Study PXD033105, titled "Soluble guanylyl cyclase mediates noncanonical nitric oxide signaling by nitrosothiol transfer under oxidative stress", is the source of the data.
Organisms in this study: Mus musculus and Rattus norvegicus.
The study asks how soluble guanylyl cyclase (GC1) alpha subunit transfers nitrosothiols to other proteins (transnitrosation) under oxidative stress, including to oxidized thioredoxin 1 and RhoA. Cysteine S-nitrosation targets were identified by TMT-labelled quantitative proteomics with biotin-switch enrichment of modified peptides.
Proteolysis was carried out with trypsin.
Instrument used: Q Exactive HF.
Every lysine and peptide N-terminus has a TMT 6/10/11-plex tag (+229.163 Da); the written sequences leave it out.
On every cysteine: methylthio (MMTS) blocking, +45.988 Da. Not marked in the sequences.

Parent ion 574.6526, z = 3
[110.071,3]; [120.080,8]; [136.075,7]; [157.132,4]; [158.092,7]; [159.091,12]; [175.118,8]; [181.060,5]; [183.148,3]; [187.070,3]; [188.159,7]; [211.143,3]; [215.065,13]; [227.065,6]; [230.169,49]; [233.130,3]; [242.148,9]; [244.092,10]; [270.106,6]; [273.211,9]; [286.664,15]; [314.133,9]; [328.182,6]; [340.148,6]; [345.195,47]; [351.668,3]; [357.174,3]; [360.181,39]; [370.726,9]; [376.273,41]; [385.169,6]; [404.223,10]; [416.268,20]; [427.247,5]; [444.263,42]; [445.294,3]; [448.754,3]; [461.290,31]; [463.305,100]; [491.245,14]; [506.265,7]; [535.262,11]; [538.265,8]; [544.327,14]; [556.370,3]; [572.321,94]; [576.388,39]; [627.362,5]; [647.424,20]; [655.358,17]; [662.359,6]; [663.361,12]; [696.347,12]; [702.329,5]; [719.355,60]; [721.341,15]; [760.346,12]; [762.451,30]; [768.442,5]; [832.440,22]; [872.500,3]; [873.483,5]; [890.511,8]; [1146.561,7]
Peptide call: DVQM[Oxidation]LQDAISK
Reliability: 0.99
Mods: oxidation on M4
Molecular formula: C68[13C]8H130N16[15N]2O24S
Theoretical neutral mass: 1720.9435 Da
Error: -4.4 ppm
Intensity explained: 65%
Fragment ions: 187.070 int. DA, 230.169 tag ion, 242.148 int. LQ, 244.092 int. QD, 345.195 b1, 357.174 int. LQD, 376.273 y1, 416.268 a2, 444.263 b2, 445.294 y2-H2O, 463.305 y2, 544.327 a3, 572.321 b3, 576.388 y3, 647.424 y4, 655.358 b4-CH4SO, 702.329 b4-NH3, 719.355 b4, 762.451 y5, 768.442 b5-CH4SO, 832.440 b5, 872.500 y6-H2O, 873.483 y6-NH3, 890.511 y6, 1146.561 b8